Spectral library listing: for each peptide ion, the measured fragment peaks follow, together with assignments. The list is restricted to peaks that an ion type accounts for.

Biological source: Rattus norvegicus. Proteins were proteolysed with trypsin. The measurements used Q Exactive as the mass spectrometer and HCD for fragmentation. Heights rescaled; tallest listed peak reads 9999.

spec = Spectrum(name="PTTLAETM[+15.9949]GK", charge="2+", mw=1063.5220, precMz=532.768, mass=[147.112, 171.113, 181.097, 185.129, 199.108, 204.135, 282.146, 287.172, 300.156, 351.170, 388.218, 395.228, 452.218, 517.260, 581.260, 588.298, 652.297, 765.378, 802.431, 866.432, 967.481], height=[2103, 9999, 5206, 1597, 5964, 1752, 5074, 1122, 2528, 1925, 1673, 1121, 3369, 1426, 2096, 3710, 6523, 4244, 5441, 5825, 4236], assignment=["y1", "a2", "b2-H2O", "int. LA", "b2", "y2", "b3-H2O", "y3-CH4SO", "b3", "y3", "y4-CH4SO", "b4-H2O", "y4", "y5-CH4SO", "y5", "y6-CH4SO", "y6", "y7", "y8-CH4SO", "y8", "y9"])
Certainty: 99%

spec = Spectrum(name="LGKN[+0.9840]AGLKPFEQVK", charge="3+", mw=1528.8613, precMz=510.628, mass=[141.102, 147.113, 244.092, 374.206, 485.271, 502.228, 542.292, 601.299, 616.335, 650.357, 655.374, 747.401], height=[2365, 8153, 1604, 1575, 2644, 1893, 2527, 1481, 1687, 2756, 1473, 9999], assignment=["b3-H2O^2", "y1", "int. N[+0.9840]AG", "y6^2", "b5", "int. PFEQ", "b6", "int. PFEQV", "y11^2", "y5", "b7", "y6"])
Certainty: 95%